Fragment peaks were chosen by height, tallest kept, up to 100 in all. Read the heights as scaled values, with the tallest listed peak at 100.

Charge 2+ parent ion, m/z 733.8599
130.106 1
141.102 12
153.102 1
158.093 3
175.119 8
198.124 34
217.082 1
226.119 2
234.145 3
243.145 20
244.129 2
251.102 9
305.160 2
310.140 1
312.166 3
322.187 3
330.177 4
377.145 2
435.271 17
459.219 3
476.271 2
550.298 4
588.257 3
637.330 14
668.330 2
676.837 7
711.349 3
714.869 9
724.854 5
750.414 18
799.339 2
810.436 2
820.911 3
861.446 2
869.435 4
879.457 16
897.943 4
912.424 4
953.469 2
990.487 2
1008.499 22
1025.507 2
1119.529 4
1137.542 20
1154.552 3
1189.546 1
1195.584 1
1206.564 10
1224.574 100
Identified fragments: 158.093 = y1-NH3, 175.119 = y1, 217.082 = SE internal, 226.119 = b2-NH3, 243.145 = b2, 305.160 = y2-NH3, 312.166 = b3-H2O, 322.187 = y2, 330.177 = b3, 435.271 = y3, 459.219 = b4, 550.298 = y4, 588.257 = b5, 637.330 = y5, 668.330 = y11-NH3++, 676.837 = y11++, 724.854 = parent-H2O++, 750.414 = y6, 861.446 = y7-H2O, 879.457 = y7, 990.487 = y8-H2O, 1008.499 = y8, 1119.529 = y9-H2O, 1137.542 = y9, 1206.564 = y10-H2O, 1224.574 = y10
Hits:
  [Carbamidomethyl]-GKSEEELSDLFR - highly likely
Monoisotopic mass: 1465.7049 Da; Bond coverage: 11 of 11; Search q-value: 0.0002; Source protein: Troponin C, slow skeletal and cardiac muscles (Tnnc1, P19123); Residues whose order the peaks leave open: none

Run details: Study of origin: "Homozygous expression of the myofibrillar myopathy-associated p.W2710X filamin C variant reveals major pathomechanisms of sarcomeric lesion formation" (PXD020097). The origin of the sample is Mus musculus. Sample details: material: soleus muscle fiber sarcoplasm, laser-microdissected; extract: tryptic digest. Digestion protease: trypsin. The data come from Q Exactive.